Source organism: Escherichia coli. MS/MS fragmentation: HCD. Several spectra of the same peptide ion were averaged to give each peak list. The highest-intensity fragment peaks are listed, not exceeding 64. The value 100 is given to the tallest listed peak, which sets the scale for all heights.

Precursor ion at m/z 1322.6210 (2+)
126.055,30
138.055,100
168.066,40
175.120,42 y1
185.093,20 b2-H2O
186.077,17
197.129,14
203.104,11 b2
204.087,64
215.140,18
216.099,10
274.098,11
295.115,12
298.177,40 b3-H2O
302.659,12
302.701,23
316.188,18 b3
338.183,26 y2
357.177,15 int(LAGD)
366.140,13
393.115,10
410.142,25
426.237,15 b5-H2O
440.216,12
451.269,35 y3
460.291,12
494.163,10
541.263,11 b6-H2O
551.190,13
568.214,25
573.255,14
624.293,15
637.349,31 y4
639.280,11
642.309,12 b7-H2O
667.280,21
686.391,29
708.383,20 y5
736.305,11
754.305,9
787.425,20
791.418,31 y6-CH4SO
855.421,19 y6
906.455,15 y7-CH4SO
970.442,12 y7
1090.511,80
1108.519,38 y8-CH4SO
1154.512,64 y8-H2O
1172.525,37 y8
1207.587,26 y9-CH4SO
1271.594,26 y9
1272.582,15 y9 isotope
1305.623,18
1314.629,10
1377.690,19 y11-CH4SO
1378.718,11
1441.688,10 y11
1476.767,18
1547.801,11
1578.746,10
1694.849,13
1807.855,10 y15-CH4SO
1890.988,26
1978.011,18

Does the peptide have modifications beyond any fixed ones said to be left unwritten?
Yes. What should be reported: oxidation on W16 and oxidation on M18.

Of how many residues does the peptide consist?
23 residues.

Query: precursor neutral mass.
2643.227 Da, found by subtracting 1.00728 from the m/z and multiplying the difference by 2.

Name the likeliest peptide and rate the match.
TTLAGDTLDNSNGIVW(ox)DM(ox)AWLYR (near certain)

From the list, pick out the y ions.
y1, y2, y3, y4, y5, y6, y7, y8, y9 and y11.

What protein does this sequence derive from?
MltA-interacting protein (mipA, P0A908), residues 126 to 148.